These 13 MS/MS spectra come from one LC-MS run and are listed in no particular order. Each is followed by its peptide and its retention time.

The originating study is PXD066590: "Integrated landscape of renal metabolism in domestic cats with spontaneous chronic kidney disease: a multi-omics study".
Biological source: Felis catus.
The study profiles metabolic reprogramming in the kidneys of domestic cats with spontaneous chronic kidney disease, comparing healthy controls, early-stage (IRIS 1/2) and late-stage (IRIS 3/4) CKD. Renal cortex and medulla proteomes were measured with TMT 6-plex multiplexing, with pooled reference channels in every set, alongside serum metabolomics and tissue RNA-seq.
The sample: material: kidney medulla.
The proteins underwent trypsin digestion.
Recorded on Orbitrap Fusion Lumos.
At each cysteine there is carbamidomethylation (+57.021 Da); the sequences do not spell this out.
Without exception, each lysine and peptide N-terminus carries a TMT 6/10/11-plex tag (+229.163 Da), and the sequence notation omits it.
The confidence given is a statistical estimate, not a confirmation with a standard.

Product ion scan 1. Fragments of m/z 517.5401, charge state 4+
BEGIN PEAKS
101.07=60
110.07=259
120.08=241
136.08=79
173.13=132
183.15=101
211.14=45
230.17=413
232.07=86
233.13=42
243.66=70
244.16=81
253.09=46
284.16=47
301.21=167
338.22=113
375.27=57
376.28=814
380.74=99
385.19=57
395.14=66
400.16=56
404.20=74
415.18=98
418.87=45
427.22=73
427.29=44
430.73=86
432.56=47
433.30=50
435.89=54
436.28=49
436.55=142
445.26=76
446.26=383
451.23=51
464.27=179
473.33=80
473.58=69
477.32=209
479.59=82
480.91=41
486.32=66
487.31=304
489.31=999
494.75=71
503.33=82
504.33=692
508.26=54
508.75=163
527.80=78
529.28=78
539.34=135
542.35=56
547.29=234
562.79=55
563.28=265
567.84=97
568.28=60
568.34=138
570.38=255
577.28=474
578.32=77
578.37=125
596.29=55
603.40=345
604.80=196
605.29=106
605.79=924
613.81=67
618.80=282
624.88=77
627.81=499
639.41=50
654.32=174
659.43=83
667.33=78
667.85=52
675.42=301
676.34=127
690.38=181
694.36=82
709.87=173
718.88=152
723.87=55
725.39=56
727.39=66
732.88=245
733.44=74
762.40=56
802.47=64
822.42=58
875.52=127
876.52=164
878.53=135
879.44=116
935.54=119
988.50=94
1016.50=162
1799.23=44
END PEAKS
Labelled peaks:
- 376.28: y1
- 504.33: y2
- 603.40: y3
- 547.29: b3
- 694.36: b4
- 822.42: b5
- 879.44: b6
- 1016.50: b7
- 508.75: b7 2+
- 577.28: b8 2+
- 385.19: b8 3+
- 627.81: b9 2+
- 418.87: b9 3+
- 676.34: b10 2+
- 451.23: b10 3+
- 732.88: b11 2+
- 486.32: y2-H2O
- 487.31: y2-NH3
- 244.16: y2-NH3 2+
- 529.28: b3-H2O
- 568.28: b8-H2O 2+
- 618.80: b9-H2O 2+
- 667.33: b10-H2O 2+
- 723.87: b11-H2O 2+
- 988.50: a7
- 101.07: immonium Q
- 110.07: immonium H
- 120.08: immonium F
- 230.17: cleaved tag
Plausible peptides:
1) ESTFQGHHTPIVQK: very strong, 99%
RT (min): 26.0

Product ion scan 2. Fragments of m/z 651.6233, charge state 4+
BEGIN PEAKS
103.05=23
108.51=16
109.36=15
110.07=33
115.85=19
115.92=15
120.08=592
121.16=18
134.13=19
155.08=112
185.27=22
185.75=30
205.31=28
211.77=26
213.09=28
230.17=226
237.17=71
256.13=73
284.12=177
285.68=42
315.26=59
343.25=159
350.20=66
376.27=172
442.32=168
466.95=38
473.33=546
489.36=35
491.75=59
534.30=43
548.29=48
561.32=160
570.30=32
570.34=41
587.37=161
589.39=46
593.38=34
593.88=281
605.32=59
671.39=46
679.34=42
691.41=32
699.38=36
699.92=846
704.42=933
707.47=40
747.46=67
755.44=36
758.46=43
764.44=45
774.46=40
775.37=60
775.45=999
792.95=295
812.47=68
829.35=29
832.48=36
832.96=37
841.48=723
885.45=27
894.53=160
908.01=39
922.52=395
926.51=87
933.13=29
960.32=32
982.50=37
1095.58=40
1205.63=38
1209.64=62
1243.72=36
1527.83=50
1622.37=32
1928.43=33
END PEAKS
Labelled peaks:
- 376.27: y1
- 473.33: y2
- 237.17: y2 2+
- 587.37: y3
- 593.88: y6 2+
- 699.92: y8 2+
- 466.95: y8 3+
- 764.44: y9 2+
- 792.95: y10 2+
- 841.48: y11 2+
- 561.32: y11 3+
- 343.25: b1
- 442.32: b2
- 589.39: b3
- 704.42: b4
- 775.45: b5
- 922.52: b6
- 1205.63: b9
- 570.34: y3-NH3
- 285.68: y3-NH3 2+
- 812.47: y5-NH3
- 691.41: y8-NH3 2+
- 755.44: y9-H2O 2+
- 832.48: y11-H2O 2+
- 832.96: y11-NH3 2+
- 315.26: a1
- 747.46: a5
- 894.53: a6
- 155.08: internal PG
- 213.09: internal PD
- 284.12: internal PGE
- 926.51: internal PDKELN
- 120.08: immonium F
- 230.17: cleaved tag
Plausible peptides:
1) IVFDAFPGEPDKELNPK: very strong, 99%
RT (min): 132.6

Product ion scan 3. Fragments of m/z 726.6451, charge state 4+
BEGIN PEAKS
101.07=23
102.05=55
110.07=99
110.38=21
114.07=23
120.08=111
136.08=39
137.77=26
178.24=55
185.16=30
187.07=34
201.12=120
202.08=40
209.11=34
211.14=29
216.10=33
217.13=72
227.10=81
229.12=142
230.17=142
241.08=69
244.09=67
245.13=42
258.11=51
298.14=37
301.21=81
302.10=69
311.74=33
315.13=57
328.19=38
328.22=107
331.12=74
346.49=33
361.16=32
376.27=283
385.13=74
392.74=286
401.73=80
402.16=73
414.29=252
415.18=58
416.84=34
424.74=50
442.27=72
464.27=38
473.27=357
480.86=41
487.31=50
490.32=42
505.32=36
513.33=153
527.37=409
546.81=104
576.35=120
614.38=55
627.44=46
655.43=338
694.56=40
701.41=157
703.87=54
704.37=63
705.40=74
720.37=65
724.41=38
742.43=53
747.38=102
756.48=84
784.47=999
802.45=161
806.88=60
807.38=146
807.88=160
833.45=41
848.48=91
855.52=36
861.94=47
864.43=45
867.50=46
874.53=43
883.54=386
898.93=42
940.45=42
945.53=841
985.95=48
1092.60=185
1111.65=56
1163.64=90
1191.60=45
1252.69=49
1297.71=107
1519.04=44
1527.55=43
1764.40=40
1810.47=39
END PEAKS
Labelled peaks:
- 376.27: y1
- 513.33: y2
- 614.38: y3
- 701.41: y4
- 848.48: y5
- 424.74: y5 2+
- 945.53: y6
- 473.27: y6 2+
- 1092.60: y7
- 546.81: y7 2+
- 1163.64: y8
- 703.87: y10 2+
- 747.38: y11 2+
- 301.21: b1
- 414.29: b2
- 527.37: b3
- 655.43: b4
- 784.47: b5
- 883.54: b6
- 1111.65: b8
- 1297.71: b10
- 464.27: y6-H2O 2+
- 627.44: a4
- 756.48: a5
- 187.07: internal DA
- 201.12: internal LS
- 202.08: internal SN
- 216.10: internal NE-CO
- 217.13: internal FP-CO
- 229.12: internal EV
- 244.09: internal NE
- 245.13: internal FP
- 258.11: internal QE
- 302.10: internal DAD
- 315.13: internal NEA
- 328.19: internal VLD
- 331.12: internal SNE
- 402.16: internal SNEA
- 415.18: internal LDAD
- 101.07: immonium Q
- 102.05: immonium E
- 110.07: immonium H
- 120.08: immonium F
- 230.17: cleaved tag
- 704.37: y10 2+ 13C
Plausible peptides:
1) AILQEVLDADLSNEAFPFSTHK: very strong, 99%
RT (min): 154.4

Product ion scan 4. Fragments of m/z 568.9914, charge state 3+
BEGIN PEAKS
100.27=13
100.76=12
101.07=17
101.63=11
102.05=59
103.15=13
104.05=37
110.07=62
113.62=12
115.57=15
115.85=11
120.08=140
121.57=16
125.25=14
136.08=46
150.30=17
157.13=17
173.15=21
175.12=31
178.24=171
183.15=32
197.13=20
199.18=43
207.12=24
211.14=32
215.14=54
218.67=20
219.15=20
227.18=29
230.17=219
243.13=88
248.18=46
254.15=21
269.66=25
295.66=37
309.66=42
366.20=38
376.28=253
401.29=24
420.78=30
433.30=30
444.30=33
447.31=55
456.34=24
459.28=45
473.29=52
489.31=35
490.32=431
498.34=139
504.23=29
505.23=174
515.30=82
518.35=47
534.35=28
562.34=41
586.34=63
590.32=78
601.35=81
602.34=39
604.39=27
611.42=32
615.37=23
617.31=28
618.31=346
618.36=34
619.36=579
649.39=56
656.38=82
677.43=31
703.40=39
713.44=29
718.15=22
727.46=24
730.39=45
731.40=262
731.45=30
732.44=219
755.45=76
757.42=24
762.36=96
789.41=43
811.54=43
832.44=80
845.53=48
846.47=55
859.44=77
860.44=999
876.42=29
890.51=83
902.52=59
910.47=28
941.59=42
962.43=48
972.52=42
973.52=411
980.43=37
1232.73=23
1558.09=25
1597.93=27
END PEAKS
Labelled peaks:
- 376.28: y1
- 490.32: y2
- 619.36: y3
- 732.44: y4
- 845.53: y5
- 505.23: b2
- 618.31: b3
- 731.40: b4
- 860.44: b5
- 973.52: b6
- 473.29: y2-NH3
- 601.35: y3-H2O
- 602.34: y3-NH3
- 590.32: a3
- 703.40: a4
- 832.44: a5
- 199.18: internal LL-CO
- 215.14: internal LE-CO
- 227.18: internal LL
- 243.13: internal LE
- 102.05: immonium E
- 230.17: cleaved tag
Plausible peptides:
1) DCLLELIENK: very strong, 99%
RT (min): 147.9

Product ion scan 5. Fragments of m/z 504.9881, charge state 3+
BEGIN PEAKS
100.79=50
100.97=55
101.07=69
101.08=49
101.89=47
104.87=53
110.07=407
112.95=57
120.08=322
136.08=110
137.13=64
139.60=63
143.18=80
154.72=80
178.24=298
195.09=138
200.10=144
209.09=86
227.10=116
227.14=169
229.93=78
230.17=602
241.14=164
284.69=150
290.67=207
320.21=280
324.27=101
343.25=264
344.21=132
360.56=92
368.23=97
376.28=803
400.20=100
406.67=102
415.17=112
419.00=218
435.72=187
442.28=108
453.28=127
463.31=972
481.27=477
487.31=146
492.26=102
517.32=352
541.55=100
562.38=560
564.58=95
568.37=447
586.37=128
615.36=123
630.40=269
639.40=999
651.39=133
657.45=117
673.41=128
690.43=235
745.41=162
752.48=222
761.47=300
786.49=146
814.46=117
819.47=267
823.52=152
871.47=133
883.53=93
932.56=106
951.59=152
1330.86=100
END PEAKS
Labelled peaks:
- 376.28: y1
- 463.31: y2
- 562.38: y3
- 690.43: y4
- 761.47: y5
- 343.25: b1
- 568.37: b3
- 639.40: b4
- 752.48: b5
- 823.52: b6
- 951.59: b7
- 673.41: y4-NH3
- 101.07: immonium Q
- 230.17: cleaved tag
Plausible peptides:
1) IPQAIAQVSK: very strong, 99%
RT (min): 99.0

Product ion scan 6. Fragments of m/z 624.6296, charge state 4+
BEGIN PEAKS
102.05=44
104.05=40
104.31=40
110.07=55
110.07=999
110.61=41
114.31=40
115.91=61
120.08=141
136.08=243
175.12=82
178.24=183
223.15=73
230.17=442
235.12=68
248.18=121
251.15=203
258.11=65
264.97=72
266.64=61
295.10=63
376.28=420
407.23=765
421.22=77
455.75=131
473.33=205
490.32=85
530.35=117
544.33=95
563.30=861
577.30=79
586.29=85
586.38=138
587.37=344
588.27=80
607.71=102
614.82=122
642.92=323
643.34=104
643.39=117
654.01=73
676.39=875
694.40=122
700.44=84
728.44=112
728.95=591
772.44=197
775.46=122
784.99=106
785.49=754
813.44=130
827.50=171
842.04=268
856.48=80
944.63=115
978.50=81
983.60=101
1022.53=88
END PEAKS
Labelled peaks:
- 376.28: y1
- 490.32: y2
- 587.37: y3
- 944.63: y4
- 586.38: y6 2+
- 642.92: y7 2+
- 700.44: y8 2+
- 728.95: y9 2+
- 785.49: y10 2+
- 842.04: y11 2+
- 563.30: b3
- 676.39: b4
- 813.44: b5
- 407.23: b5 2+
- 223.15: internal IH-CO
- 251.15: internal IH
- 110.07: immonium H
- 120.08: immonium F
- 230.17: cleaved tag
Plausible peptides:
1) FADIHIIGDINIKPNK: very strong, 99%
RT (min): 125.8

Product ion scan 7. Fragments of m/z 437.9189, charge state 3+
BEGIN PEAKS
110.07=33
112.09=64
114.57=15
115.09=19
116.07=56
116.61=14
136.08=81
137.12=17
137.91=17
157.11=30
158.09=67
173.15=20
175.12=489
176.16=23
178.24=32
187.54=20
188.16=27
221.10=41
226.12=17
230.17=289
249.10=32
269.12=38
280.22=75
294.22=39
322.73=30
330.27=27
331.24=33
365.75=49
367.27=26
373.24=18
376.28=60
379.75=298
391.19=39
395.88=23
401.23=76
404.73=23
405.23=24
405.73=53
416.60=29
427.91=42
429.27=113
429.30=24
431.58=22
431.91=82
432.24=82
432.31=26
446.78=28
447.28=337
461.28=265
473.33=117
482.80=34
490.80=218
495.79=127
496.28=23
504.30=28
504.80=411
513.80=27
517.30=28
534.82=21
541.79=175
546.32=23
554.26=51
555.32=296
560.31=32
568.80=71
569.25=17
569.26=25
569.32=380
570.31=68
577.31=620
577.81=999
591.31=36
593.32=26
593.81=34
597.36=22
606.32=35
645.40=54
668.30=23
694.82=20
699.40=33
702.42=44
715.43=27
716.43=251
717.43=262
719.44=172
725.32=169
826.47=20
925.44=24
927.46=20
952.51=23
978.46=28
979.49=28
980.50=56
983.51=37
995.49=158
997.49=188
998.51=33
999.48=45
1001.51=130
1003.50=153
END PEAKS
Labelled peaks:
- 175.12: y1
- 391.19: y3
- 554.26: y4
- 668.30: y5
- 725.32: y6
- 294.22: b1 2+
- 322.73: b2 2+
- 379.75: b3 2+
- 461.28: b4 2+
- 504.80: b5 2+
- 569.32: b6 2+
- 157.11: y1-H2O
- 158.09: y1-NH3
- 495.79: b5-H2O 2+
- 496.28: b5-NH3 2+
- 560.31: b6-H2O 2+
- 431.91: parent-H2O 3+
- 432.24: parent-NH3 3+
- 112.09: immonium R-NH3
- 136.08: immonium Y
- 230.17: cleaved tag
Plausible peptides:
1) KGNYSER: very strong, 99%
RT (min): 17.5

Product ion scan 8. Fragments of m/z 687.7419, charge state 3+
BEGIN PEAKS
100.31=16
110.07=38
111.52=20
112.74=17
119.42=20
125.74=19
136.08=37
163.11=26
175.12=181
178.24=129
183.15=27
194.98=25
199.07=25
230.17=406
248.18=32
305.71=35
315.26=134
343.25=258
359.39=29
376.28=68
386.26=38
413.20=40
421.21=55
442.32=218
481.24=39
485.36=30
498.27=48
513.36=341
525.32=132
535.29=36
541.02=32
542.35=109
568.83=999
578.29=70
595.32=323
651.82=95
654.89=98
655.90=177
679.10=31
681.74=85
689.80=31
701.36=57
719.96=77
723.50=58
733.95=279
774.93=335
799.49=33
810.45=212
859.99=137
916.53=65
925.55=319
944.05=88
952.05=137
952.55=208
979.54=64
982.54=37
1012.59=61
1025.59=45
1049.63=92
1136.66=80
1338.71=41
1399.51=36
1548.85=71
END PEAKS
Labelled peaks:
- 175.12: y1
- 498.27: y4
- 595.32: y5
- 1049.63: y7
- 525.32: y7 2+
- 1136.66: y8
- 568.83: y8 2+
- 1338.71: y10
- 1548.85: y12
- 774.93: y12 2+
- 810.45: y13 2+
- 859.99: y14 2+
- 343.25: b1
- 442.32: b2
- 513.36: b3
- 723.50: b5
- 925.55: b7
- 1012.59: b8
- 733.95: b10 2+
- 944.05: b14 2+
- 481.24: y4-NH3
- 578.29: y5-NH3
- 315.26: a1
- 485.36: a3
- 681.74: parent-H2O 3+
- 413.20: internal PLSD
- 421.21: internal PPPE
- 542.35: internal SPK
- 230.17: cleaved tag
Plausible peptides:
1) IVAPLSDSPKPPPER: very strong, 99%
RT (min): 65.2

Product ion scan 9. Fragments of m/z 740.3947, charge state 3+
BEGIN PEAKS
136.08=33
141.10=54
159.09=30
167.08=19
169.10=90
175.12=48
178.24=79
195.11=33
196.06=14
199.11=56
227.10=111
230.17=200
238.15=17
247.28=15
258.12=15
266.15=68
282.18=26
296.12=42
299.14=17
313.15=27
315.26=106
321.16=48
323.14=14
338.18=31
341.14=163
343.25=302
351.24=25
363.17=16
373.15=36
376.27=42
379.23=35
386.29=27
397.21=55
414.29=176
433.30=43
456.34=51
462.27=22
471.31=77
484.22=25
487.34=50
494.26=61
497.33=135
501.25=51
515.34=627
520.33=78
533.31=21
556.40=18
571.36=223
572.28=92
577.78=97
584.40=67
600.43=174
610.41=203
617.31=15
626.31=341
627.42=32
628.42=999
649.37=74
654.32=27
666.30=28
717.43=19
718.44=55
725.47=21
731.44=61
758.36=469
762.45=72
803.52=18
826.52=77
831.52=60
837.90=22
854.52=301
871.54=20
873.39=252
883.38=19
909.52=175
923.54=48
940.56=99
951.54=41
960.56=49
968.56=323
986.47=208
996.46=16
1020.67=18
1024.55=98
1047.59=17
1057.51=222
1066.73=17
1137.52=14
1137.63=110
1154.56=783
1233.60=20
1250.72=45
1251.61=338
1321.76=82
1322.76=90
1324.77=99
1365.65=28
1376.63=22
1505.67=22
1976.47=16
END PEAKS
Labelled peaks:
- 175.12: y1
- 338.18: y2
- 501.25: y3
- 572.28: y4
- 758.36: y5
- 873.39: y6
- 986.47: y7
- 1057.51: y8
- 1154.56: y9
- 577.78: y9 2+
- 1251.61: y10
- 626.31: y10 2+
- 1365.65: y11
- 343.25: b1
- 414.29: b2
- 515.34: b3
- 628.42: b4
- 725.47: b5
- 854.52: b6
- 968.56: b7
- 321.16: y2-NH3
- 484.22: y3-NH3
- 1233.60: y10-H2O
- 617.31: y10-H2O 2+
- 497.33: b3-H2O
- 610.41: b4-H2O
- 951.54: b7-NH3
- 315.26: a1
- 386.29: a2
- 487.34: a3
- 600.43: a4
- 826.52: a6
- 940.56: a7
- 141.10: internal PA-CO
- 169.10: internal PA
- 195.11: internal PP
- 199.11: internal PE-CO
- 227.10: internal PE
- 258.12: internal WA
- 266.15: internal PPA
- 282.18: internal PAI
- 323.14: internal PEN-H2O
- 341.14: internal PEN
- 373.15: internal DWA
- 379.23: internal PPAI
- 397.21: internal PAID
- 494.26: internal PPAID
- 654.32: internal PAIDWA
- 136.08: immonium Y
- 159.09: immonium W
- 230.17: cleaved tag
Plausible peptides:
1) LATLPENPPAIDWAYYR: very strong, 99%
RT (min): 145.8

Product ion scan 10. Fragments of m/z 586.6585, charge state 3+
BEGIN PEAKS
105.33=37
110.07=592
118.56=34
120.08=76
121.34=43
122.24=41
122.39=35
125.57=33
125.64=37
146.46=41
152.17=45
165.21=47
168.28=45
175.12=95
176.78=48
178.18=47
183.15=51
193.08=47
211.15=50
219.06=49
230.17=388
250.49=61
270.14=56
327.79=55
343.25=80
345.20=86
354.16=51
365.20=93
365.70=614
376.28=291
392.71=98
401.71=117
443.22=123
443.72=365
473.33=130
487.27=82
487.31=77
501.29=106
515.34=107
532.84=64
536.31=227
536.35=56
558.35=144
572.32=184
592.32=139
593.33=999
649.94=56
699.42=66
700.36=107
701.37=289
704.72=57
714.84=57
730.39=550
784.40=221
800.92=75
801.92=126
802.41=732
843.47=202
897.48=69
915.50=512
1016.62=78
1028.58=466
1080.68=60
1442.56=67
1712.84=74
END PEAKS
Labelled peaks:
- 376.28: y1
- 536.31: y2
- 593.33: y3
- 730.39: y4
- 365.70: y4 2+
- 843.47: y5
- 345.20: b1
- 501.29: b3
- 572.32: b4
- 701.37: b5
- 802.41: b6
- 915.50: b7
- 1028.58: b8
- 784.40: b6-H2O
- 897.48: b7-H2O
- 110.07: immonium H
- 230.17: cleaved tag
Plausible peptides:
1) DVGAETLLHGCK: very strong, 99%
RT (min): 60.9

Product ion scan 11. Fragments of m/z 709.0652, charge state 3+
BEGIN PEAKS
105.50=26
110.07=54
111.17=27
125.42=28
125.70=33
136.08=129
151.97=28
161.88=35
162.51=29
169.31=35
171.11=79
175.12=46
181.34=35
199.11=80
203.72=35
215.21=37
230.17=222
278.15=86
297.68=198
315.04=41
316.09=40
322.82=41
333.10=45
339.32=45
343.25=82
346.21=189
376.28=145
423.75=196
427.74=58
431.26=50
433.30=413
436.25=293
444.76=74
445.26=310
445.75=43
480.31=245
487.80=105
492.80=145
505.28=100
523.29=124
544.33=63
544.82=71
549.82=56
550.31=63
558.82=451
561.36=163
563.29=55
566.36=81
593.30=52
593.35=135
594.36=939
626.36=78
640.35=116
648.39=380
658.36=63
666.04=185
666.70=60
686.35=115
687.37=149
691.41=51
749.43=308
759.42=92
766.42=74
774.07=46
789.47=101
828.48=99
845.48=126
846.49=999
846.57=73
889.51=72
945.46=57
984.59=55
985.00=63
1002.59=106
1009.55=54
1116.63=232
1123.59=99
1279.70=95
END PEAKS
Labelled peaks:
- 376.28: y1
- 433.30: y2
- 561.36: y3
- 648.39: y4
- 749.43: y5
- 846.49: y6
- 423.75: y6 2+
- 1009.55: y7
- 505.28: y7 2+
- 1123.59: y8
- 766.42: y12 2+
- 343.25: b1
- 480.31: b2
- 594.36: b3
- 297.68: b3 2+
- 691.41: b4
- 346.21: b4 2+
- 889.51: b6
- 445.26: b6 2+
- 1002.59: b7
- 1116.63: b8
- 558.82: b8 2+
- 1279.70: b9
- 640.35: b9 2+
- 544.33: y3-NH3
- 828.48: y6-H2O
- 436.25: b6-H2O 2+
- 492.80: b7-H2O 2+
- 549.82: b8-H2O 2+
- 550.31: b8-NH3 2+
- 566.36: a3
- 171.11: internal PT-CO
- 199.11: internal PT
- 523.29: internal PPTIN
- 686.35: internal PPTINY
- 110.07: immonium H
- 136.08: immonium Y
- 230.17: cleaved tag
Plausible peptides:
1) LHNPPTINYPTSQGK: very strong, 99%
RT (min): 47.5

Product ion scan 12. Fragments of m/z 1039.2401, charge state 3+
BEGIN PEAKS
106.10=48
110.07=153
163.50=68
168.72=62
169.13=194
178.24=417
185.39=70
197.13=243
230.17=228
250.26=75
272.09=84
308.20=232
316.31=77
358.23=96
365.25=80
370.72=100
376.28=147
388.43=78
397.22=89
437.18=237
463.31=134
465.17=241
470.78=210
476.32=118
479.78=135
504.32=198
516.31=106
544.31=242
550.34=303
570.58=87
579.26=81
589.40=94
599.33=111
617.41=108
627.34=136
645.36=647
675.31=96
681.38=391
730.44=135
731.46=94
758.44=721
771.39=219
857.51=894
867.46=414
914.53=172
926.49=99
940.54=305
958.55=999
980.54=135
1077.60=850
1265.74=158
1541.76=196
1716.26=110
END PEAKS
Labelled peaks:
- 376.28: y1
- 463.31: y2
- 550.34: y3
- 681.38: y4
- 867.46: y5
- 980.54: y6
- 1077.60: y7
- 1541.76: y11
- 771.39: y11 2+
- 358.23: b2
- 544.31: b3
- 645.36: b4
- 758.44: b5
- 857.51: b6
- 958.55: b7
- 1265.74: b10
- 627.34: b4-H2O
- 940.54: b7-H2O
- 516.31: a3
- 730.44: a5
- 169.13: internal PV-CO
- 197.13: internal PV
- 308.20: internal PPI
- 397.22: internal PLW
- 465.17: internal PDDH
- 504.32: internal PPIPV
- 617.41: internal PPIPVI
- 675.31: internal PDDHPL
- 110.07: immonium H
- 230.17: cleaved tag
Plausible peptides:
1) AGWTIVTPPIPVIPDDHPLWMSSK: very strong, 99%
RT (min): 153.6

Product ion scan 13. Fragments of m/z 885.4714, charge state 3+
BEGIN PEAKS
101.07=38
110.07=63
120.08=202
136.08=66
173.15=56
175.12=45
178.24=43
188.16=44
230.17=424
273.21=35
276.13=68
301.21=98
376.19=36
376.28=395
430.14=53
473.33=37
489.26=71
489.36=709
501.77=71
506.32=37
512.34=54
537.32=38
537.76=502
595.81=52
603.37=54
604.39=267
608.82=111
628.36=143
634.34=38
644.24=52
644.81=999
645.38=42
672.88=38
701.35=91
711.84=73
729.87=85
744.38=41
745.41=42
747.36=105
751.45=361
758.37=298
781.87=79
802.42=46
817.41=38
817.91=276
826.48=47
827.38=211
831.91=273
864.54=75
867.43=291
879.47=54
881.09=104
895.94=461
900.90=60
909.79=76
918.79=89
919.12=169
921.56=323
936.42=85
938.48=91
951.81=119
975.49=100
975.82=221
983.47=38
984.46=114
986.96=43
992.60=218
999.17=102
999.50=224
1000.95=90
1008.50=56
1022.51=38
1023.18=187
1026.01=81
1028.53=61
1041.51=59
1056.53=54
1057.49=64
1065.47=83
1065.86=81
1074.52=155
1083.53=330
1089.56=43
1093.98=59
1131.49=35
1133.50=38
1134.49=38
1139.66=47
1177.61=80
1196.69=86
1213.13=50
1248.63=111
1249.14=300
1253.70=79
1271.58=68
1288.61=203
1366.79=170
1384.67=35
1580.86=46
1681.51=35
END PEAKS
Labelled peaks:
- 376.28: y1
- 489.36: y2
- 604.39: y3
- 751.45: y4
- 864.54: y5
- 921.56: y6
- 992.60: y7
- 1139.66: y8
- 1196.69: y9
- 1253.70: y10
- 1366.79: y11
- 1177.61: y20 2+
- 301.21: b1
- 1074.52: b8
- 537.76: b8 2+
- 1288.61: b10
- 644.81: b10 2+
- 701.35: b11 2+
- 729.87: b12 2+
- 758.37: b13 2+
- 831.91: b14 2+
- 867.43: b15 2+
- 895.94: b16 2+
- 1026.01: b18 2+
- 1083.53: b19 2+
- 628.36: b4-NH3
- 1057.49: b8-NH3
- 1271.58: b10-NH3
- 1384.67: b11-NH3
- 273.21: a1
- 879.47: parent-H2O 3+
- 276.13: internal GFA
- 376.19: internal LFD
- 430.14: internal PGCD
- 644.24: internal PGCDVD
- 120.08: immonium F
- 230.17: cleaved tag
Plausible peptides:
1) ATSRPGCDVDLGGFAGLFDLK: very strong, 99%
RT (min): 146.8